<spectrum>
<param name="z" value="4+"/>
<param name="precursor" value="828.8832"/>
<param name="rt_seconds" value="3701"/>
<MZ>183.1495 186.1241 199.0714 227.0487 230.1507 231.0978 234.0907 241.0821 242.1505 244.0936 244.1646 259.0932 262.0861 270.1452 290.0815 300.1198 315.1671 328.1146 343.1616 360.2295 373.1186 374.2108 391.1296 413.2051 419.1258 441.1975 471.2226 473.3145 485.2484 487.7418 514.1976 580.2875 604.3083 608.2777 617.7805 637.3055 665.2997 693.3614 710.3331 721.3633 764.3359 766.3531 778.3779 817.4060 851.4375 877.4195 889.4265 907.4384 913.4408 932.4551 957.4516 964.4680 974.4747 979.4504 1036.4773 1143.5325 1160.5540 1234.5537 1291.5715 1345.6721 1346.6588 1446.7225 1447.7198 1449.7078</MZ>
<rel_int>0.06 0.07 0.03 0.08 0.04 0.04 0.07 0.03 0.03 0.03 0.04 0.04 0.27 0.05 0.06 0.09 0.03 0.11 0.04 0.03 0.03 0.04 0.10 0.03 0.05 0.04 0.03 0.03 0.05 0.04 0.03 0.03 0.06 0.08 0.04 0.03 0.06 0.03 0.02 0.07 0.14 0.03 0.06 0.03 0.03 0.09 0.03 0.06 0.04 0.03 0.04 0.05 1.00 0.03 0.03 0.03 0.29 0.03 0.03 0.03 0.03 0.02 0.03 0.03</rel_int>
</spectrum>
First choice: TC(+57.02)EEPASSGAHIWPDDITK(+57.02)WPIC(+57.02)TEQAR, uncertain, 40%
Precursor neutral mass: 3311.504 Da
Fragment assignments: 374.21 -> y3; 604.31 -> y5; 764.34 -> y6; 877.42 -> y7; 974.47 -> y8; 487.74 -> y8^2; 1160.55 -> y9; 1345.67 -> y10; 1446.72 -> y11; 262.09 -> b2; 391.13 -> b3; 485.25 -> y4-H2O; 957.45 -> y8-NH3; 1143.53 -> y9-NH3; 373.12 -> b3-H2O; 234.09 -> a2; 231.10 -> int TE; 241.08 -> int EE-H2O; 259.09 -> int EE; 290.08 -> int C(+57.02)E; 328.11 -> int PDD; 343.16 -> int PASS; 419.13 -> int C(+57.02)EE; 441.20 -> int PDDI; 471.22 -> int PASSGA; 514.20 -> int WPDD; 1447.72 -> y11 iso1

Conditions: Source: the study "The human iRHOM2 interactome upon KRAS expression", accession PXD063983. Species sampled: Homo sapiens. Experimental condition: material: cells (anti-HA immunoprecipitate); genotype: HA-iRhom2 wild type; treatment: GFP control; medium: DMEM high glucose with 10% FBS; extract: anti-HA pull-down, on-bead tryptic digest. Digestion of the proteins employed trypsin. MS2 spectra: HCD, acquired on Q Exactive.